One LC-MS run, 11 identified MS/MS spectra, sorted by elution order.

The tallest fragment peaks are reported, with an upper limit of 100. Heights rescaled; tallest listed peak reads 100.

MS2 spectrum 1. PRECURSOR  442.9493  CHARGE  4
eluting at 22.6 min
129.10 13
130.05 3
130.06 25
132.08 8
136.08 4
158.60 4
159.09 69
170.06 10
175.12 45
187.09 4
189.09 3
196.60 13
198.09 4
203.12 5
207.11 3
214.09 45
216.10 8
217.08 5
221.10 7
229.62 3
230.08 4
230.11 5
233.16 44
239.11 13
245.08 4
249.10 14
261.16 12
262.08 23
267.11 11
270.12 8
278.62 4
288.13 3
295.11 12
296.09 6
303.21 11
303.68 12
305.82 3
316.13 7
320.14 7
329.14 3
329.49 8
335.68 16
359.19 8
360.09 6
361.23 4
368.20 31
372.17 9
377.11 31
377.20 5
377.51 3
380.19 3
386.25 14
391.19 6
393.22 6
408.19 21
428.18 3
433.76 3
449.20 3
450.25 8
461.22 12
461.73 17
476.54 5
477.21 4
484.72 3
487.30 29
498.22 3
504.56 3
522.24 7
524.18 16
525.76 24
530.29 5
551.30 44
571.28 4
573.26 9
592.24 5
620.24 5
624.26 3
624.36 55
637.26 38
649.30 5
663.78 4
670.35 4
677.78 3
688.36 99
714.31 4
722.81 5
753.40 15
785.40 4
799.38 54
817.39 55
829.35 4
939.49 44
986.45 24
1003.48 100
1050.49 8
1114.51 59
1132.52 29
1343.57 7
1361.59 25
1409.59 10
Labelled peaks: y1 175.12, y2 303.21, y3 450.25, y4 551.30, y5 688.36, y6 817.39, y7 1003.48, y8 1132.52, y10 1361.59, b2 261.16, b3 408.19, b4 522.24, b5 637.26, y3-CH4SO 386.25, y4-CH4SO 487.30, y5-H2O 670.35, y5-H2O(2+) 335.68, y6-CH4SO 753.40, y6-H2O 799.38, y7-NH3 986.45, y8-H2O 1114.51, y10-H2O 1343.57, b5-CH4SO 573.26, b5-NH3 620.24, a2 233.16, a3 380.19, internal-DE-CO 217.08, internal-HT-H2O 221.10, internal-ND 230.08, internal-HT 239.11, internal-DE 245.08, internal-EH-H2O 249.10, internal-M(ox)N 262.08, internal-EH 267.11, internal-EW-CO 288.13, internal-FM(ox) 295.11, internal-EW 316.13, internal-M(ox)ND 377.11, internal-FM(ox)ND 524.18, imm. W 159.09
ID: LFM(ox)NDEWEHTM(ox)KR
ID confidence: 0.99
Close rivals: nothing close
Modified residues: oxidation on M3 and oxidation on M11
Elemental formula: C76H113N21O24S2
Bonds covered: 11 of 12
From protein: Actin-like ATPase domain-containing protein (SMACR_05288, A0A8S8ZKZ6)
Organism: Sordaria macrospora

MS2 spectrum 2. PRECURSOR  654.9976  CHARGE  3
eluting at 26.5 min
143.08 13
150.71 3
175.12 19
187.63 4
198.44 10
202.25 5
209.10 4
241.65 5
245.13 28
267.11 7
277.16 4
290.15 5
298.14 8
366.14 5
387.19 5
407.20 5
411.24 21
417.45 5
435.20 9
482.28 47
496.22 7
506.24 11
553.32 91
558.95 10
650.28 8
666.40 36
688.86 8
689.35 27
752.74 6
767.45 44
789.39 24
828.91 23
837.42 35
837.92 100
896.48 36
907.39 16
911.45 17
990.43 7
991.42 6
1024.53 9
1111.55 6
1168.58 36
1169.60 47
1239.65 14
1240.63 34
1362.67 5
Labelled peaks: y1 175.12, y3 411.24, y4 482.28, y4(2+) 241.65, y5 553.32, y5(2+) 277.16, y6 666.40, y7 767.45, y8 896.48, y12 1239.65, y13(2+) 688.86, y16(2+) 837.42, b2 143.08, b3 290.15, y16-NH3(2+) 828.91, internal-HA 209.10, internal-FP 245.13, internal-EH 267.11, internal-PAE 298.14, internal-PAEH 435.20, internal-PAEHA 506.24
ID: AAFPAEHAGSQETLAAHVR
ID confidence: 0.99
Close rivals: nothing close
Modified residues: none
Elemental formula: C85H131N27O27
Bonds covered: 11 of 18
From protein: Enolase-phosphatase E1 (UTR4, A0A8S8ZP40)
Organism: Sordaria macrospora

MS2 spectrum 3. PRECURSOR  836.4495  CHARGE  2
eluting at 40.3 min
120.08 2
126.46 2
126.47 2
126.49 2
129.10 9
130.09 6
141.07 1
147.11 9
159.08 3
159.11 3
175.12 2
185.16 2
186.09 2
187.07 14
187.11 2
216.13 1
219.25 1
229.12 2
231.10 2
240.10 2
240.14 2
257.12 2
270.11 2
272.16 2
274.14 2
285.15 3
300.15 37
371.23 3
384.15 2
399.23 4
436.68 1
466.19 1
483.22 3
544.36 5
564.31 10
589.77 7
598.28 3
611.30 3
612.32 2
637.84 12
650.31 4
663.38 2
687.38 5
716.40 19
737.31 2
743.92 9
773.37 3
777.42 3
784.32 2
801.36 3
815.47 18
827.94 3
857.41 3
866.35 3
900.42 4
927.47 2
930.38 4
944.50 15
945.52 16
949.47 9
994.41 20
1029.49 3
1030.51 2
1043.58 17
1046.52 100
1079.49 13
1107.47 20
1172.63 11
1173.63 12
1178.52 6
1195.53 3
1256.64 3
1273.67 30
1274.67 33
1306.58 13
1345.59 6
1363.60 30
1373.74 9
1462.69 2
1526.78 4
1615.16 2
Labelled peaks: y1 147.11, y5 544.36, y7 716.40, y8 815.47, y9 944.50, y10 1043.58, y11 1172.63, y12 1273.67, b2 187.07, b3 300.15, b4 399.23, y1-H2O 129.10, y1-NH3 130.09, y4-NH3 371.23, y12-NH3 1256.64, b6-H2O 611.30, a2 159.08, a3 272.16, p-NH3(2+) 827.94, y11 isotope 1173.63, y12 isotope 1274.67
ID: GELVTEVEVGDRAGIK
ID confidence: 0.99
Close rivals: nothing close
Modified residues: none
Elemental formula: C71H122N20O26
Bonds covered: 10 of 15
From protein: alcohol dehydrogenase (SMACR_02442, A0A8S8ZTK0)
Organism: Sordaria macrospora
Another precursor seems to contribute: SVEM(ox)HHEQLAQGVPGDNVGFNVK (3+), giving b2 187.11, y5 564.31, y6 663.38, y7 777.42, b7 866.35, y9 949.47, y10 1046.52, b10 1178.52, b11 1306.58, b12 1363.60

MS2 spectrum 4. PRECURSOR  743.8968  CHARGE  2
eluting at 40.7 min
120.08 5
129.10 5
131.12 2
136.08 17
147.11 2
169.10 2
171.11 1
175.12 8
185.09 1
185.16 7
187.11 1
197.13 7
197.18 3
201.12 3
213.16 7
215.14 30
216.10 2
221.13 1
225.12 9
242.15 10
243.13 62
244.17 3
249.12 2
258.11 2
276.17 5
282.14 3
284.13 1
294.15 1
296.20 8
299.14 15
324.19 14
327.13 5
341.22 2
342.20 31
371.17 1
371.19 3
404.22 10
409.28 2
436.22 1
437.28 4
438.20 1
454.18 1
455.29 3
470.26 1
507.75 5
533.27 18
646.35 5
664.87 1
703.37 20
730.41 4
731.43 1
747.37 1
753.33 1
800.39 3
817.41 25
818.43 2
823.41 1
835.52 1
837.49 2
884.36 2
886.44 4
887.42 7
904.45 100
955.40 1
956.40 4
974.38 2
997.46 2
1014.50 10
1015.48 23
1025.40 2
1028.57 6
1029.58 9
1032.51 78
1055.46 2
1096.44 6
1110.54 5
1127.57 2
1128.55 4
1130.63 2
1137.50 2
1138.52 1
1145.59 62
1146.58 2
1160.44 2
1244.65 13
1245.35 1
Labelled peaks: y1 175.12, y2 276.17, y3 404.22, y4 533.27, y5 646.35, y6 703.37, y7 817.41, y8 904.45, y9 1032.51, y10 1145.59, y11 1244.65, b2 243.13, b3 342.20, b4 455.29, y7-NH3 800.39, y8-H2O 886.44, y8-NH3 887.42, y9-H2O 1014.50, y9-NH3 1015.48, y9-H2O(2+) 507.75, y10-H2O 1127.57, y10-NH3 1128.55, b2-H2O 225.12, b3-H2O 324.19, b4-H2O 437.28, a2 215.14, internal-GI 171.11, internal-LV-CO 185.16, internal-LV 213.16, internal-QS 216.10, internal-LQ 242.15, internal-EQ 258.11, internal-VLQ 341.22, internal-IEQ 371.19
ID: ELVLQSNGIEQTR
ID confidence: 0.99
Close rivals: nothing close
Modified residues: none
Elemental formula: C62H107N19O23
Bonds covered: 11 of 12
From protein: Uncharacterized protein (SMACR_08723, A0A8S8ZAQ6)
Organism: Sordaria macrospora

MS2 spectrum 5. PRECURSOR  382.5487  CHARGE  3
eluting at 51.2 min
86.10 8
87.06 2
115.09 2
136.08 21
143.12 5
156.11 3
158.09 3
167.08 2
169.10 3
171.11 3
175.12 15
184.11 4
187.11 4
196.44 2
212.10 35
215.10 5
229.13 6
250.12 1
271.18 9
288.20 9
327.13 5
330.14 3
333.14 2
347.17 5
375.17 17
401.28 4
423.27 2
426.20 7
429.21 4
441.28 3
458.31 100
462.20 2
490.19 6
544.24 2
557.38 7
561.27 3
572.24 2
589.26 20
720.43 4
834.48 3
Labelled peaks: y1 175.12, y2 288.20, y3 401.28, y4 458.31, y5 557.38, y6 720.43, y7 834.48, b2 215.10, b4 426.20, b5 589.26, y1-NH3 158.09, y2-NH3 271.18, y4-NH3 441.28, b5-NH3 572.24, a2 187.11, a5 561.27, internal-GI-CO 143.12, internal-GI 171.11, internal-PN-CO 184.11, internal-PN 212.10, internal-DPN 327.13, internal-PNY 375.17, internal-DPNY 490.19, imm. L/I 86.10, imm. N 87.06, imm. Y 136.08
ID: VDPNYVGILR
ID confidence: 0.99
Close rivals: nothing close
Modified residues: none
Elemental formula: C52H84N14O15
Bonds covered: 8 of 9
From protein: UBC core domain-containing protein (SMACR_03355, A0A8S8ZEU0)
Organism: Sordaria macrospora

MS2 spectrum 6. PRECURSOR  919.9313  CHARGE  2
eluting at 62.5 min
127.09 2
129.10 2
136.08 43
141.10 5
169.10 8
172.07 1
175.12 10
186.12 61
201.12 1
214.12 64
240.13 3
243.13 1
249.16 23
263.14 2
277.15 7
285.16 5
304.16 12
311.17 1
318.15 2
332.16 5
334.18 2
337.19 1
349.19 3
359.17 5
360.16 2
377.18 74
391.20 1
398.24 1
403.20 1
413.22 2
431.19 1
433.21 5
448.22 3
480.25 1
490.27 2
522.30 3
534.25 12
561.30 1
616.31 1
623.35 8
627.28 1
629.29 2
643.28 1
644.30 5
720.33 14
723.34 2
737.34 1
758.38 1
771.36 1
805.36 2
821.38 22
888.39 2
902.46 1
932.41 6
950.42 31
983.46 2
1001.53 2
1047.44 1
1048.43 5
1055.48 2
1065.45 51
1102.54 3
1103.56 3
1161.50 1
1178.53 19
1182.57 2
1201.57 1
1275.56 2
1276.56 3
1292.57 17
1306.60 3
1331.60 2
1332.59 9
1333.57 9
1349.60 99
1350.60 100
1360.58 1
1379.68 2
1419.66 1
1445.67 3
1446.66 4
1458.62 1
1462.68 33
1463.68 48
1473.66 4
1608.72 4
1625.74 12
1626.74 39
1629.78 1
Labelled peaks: y1 175.12, y2 304.16, y3 433.21, y4 534.25, y5 720.33, y6 821.38, y7 950.42, y8 1065.45, y9 1178.53, y10 1292.57, y11 1349.60, y12 1462.68, y13 1625.74, b2 214.12, b3 377.18, b4 490.27, y7-H2O 932.41, y8-H2O 1047.44, y9-NH3 1161.50, y10-NH3 1275.56, y12-NH3 1445.67, y13-NH3 1608.72, b3-H2O 359.17, b3-NH3 360.16, b6-NH3 644.30, a2 186.12, a3 349.19, internal-GN 172.07, internal-YI-CO 249.16, internal-VY 263.14, internal-YI 277.15, internal-IGN 285.16, internal-YIG 334.18, internal-IGNL 398.24, internal-YIGN 448.22, imm. Y 136.08, y10-NH3 isotope 1276.56, y11 isotope 1350.60, y12-NH3 isotope 1446.66, y12 isotope 1463.68
ID: NVYIGNLDETWTEER
ID confidence: 0.99
Close rivals: nothing close
Modified residues: none
Elemental formula: C80H119N21O29
Bonds covered: 13 of 14
From protein: RRM domain-containing protein (SMACR_08880, A0A8S9A3Z8)
Organism: Sordaria macrospora

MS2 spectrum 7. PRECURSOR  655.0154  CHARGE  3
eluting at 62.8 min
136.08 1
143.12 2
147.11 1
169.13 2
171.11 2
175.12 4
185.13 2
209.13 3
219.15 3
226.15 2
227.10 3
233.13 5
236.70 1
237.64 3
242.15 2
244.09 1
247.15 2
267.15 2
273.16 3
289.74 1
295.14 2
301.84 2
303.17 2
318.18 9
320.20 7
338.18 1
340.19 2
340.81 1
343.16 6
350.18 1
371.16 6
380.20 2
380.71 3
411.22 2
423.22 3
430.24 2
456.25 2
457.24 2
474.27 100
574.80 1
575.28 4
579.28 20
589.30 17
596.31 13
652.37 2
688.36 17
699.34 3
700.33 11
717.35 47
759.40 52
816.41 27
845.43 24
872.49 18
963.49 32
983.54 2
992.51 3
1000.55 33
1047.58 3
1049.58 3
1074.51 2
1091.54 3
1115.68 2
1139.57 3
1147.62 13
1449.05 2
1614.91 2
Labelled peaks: y1 175.12, y4 474.27, y4(2+) 237.64, y5 589.30, y6 717.35, y7 816.41, y8 963.49, y9 1091.54, b5 575.28, b6 688.36, b7 759.40, b7(2+) 380.20, b8 872.49, b9 1000.55, b10 1147.62, y4-H2O 456.25, y4-NH3 457.24, y6-H2O 699.34, y6-NH3 700.33, y6-H2O(2+) 350.18, internal-IA 185.13, internal-FV-CO 219.15, internal-PE 227.10, internal-LQ 242.15, internal-QD 244.09, internal-FV 247.15, internal-PEI 340.19, internal-PEIA 411.22, imm. Y 136.08
ID: KGYPEIALQFVQDPTTR
ID confidence: 0.99
Close rivals: nothing close
Modified residues: none
Elemental formula: C89H139N23O27
Bonds covered: 10 of 16
From protein: Coatomer subunit alpha (SMACR_03535, A0A8S8ZZB5)
Organism: Sordaria macrospora
Another precursor seems to contribute: GIFFPSQLDASK (2+), giving y1 147.11, b2 171.11, b3 318.18, y8 845.43, y9 992.51, y10 1139.57

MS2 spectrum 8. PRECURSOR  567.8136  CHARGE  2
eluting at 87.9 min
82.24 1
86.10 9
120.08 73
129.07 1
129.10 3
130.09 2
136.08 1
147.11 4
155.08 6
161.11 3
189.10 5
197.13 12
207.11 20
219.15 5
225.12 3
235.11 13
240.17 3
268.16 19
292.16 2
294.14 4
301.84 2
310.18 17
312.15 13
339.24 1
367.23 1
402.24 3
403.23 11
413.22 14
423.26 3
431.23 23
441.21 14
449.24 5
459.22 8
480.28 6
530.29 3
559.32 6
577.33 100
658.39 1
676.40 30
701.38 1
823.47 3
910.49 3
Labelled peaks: y1 147.11, y2 310.18, y3 423.26, y4 480.28, y5 577.33, y6 676.40, y7 823.47, y8 910.49, b2 225.12, b3 312.15, b4 459.22, y1-H2O 129.10, y1-NH3 130.09, y2-H2O 292.16, b2-H2O 207.11, b3-H2O 294.14, b4-H2O 441.21, a2 197.13, a4 431.23, internal-PG 155.08, internal-SF 235.11, internal-PGL 268.16, internal-VPGL 367.23, imm. L/I 86.10, imm. F 120.08, imm. Y 136.08
ID: (pyro)-QISFVPGLYK
ID confidence: 0.99
Close rivals: nothing close
Modified residues: cyclisation to pyroglutamate on the N-terminus
Elemental formula: C56H83N11O14
Bonds covered: 8 of 9
From protein: DNA topoisomerase 2 (SMACR_01010, A0A8S8ZW60)
Organism: Sordaria macrospora

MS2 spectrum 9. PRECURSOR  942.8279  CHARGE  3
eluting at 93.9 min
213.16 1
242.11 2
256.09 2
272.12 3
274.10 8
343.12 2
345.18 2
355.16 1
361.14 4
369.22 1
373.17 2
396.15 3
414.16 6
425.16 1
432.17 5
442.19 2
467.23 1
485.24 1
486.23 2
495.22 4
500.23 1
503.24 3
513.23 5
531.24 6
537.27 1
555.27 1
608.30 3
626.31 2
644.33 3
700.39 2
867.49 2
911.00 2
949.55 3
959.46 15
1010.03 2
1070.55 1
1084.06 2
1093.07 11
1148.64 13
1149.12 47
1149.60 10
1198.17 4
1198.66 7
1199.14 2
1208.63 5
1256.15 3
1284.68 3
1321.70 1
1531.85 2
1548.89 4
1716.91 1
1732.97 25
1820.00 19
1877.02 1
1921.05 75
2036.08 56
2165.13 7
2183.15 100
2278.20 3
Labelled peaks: y7 949.55, y12 1548.89, y14 1732.97, y15 1820.00, y16 1921.05, y17 2036.08, y18 2183.15, y20(2+) 1198.17, b5 432.17, b6 531.24, b7 644.33, y9-NH3 1208.63, y10-NH3 1321.70, y12-NH3 1531.85, y17-NH3(2+) 1010.03, y18-H2O 2165.13, y19-H2O 2278.20, b3-H2O 242.11, b5-H2O 414.16, b6-H2O 513.23, b7-H2O 626.31, a6 503.24, internal-VL 213.16, internal-TGD-H2O 256.09, internal-GDV 272.12, internal-TGD 274.10, internal-STGD 361.14, internal-TGDV 373.17
ID: ASTGDVLFDTSPSPLIFETQYLRLR
ID confidence: 0.90
Close rivals: nothing close
Modified residues: none
Elemental formula: C128H200N32O40
Bonds covered: 9 of 24
From protein: alpha-glucosidase (SMACR_08660, A0A8S8ZKC9)
Organism: Sordaria macrospora

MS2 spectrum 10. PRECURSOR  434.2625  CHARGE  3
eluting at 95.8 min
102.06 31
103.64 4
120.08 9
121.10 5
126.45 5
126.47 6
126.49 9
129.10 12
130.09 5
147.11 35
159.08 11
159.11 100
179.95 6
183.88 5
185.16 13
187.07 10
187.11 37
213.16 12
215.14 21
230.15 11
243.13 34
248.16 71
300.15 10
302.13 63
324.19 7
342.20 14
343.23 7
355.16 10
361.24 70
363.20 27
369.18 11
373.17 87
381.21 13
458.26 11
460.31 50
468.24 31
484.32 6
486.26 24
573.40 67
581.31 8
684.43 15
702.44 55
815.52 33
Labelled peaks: y1 147.11, y2 248.16, y3 361.24, y4 460.31, y5 573.40, y6 702.44, y7 815.52, b2 187.11, b3 302.13, b4 373.17, b5 486.26, y1-H2O 129.10, y1-NH3 130.09, y2-H2O 230.15, y3-H2O 343.23, y6-H2O 684.43, b4-H2O 355.16, b5-H2O 468.24, a2 159.11, internal-DA-CO 159.08, internal-LV-CO 185.16, internal-DA 187.07, internal-LV 213.16, internal-LT 215.14, internal-LE 243.13, internal-DAI 300.15, internal-ELV-H2O 324.19, internal-ELV 342.20, imm. E 102.06
ID: SVDAILELVLTK
ID confidence: 0.99
Close rivals: nothing close
Modified residues: none
Elemental formula: C59H105N13O19
Bonds covered: 10 of 11
From protein: Uncharacterized protein (SMACR_02575, A0A8S8ZX49)
Organism: Sordaria macrospora

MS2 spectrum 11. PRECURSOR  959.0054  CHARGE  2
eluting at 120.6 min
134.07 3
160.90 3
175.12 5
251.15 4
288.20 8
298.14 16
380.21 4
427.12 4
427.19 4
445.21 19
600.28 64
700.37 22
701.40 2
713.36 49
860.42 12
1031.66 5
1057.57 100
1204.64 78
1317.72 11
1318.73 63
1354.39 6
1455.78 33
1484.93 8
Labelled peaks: y1 175.12, y2 288.20, y5 700.37, y8 1057.57, y9 1204.64, y10 1317.72, b5 600.28, b6 713.36, b7 860.42, b3-H2O 298.14, b4-H2O 445.21
ID: (ac)-ATTFHLFPFLPWELR
ID confidence: 0.90
Close rivals: nothing close
Modified residues: acetylation on the N-terminus
Elemental formula: C96H133N21O21
Bonds covered: 6 of 14
From protein: 2EXR domain-containing protein (SMACR_01654, A0A8S8ZEX4)
Organism: Sordaria macrospora

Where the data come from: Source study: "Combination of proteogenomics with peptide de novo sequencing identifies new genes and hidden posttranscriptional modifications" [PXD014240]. The sample was taken from Sordaria macrospora. Digestion of the proteins employed trypsin.